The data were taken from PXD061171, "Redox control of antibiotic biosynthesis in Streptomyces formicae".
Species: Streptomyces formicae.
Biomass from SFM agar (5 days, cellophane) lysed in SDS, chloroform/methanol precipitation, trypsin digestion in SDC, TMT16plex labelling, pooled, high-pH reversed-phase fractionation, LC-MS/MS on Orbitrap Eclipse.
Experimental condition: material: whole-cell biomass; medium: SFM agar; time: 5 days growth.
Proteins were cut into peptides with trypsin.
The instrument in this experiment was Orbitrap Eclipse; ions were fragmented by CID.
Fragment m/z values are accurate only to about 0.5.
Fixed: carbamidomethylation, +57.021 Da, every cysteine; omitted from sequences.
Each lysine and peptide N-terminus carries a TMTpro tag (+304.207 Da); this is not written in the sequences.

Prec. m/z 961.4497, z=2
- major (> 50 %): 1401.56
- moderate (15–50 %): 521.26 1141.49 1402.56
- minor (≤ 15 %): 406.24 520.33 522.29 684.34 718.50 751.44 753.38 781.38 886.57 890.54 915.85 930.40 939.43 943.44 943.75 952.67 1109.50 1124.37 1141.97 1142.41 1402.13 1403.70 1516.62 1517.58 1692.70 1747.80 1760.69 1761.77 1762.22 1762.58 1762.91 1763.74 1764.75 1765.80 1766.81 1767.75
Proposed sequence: TDPYPCASTGYTER
Probability correct: 99%
Mods: only the fixed ones
Monoisotopic mass: 1920.8848 Da
Precursor error: +0.0 ppm
Cleavages seen: 5 of 13
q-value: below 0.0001
Neutral mass: 1920.885 Da
Labelled peaks:
ion	m/z
y12	1401.56
b2	521.26
y10	1141.49
b4	781.38
y13	1516.62
a4	753.38
b1	406.24
b13	1747.80
b7	1109.50
b2 iso1	522.29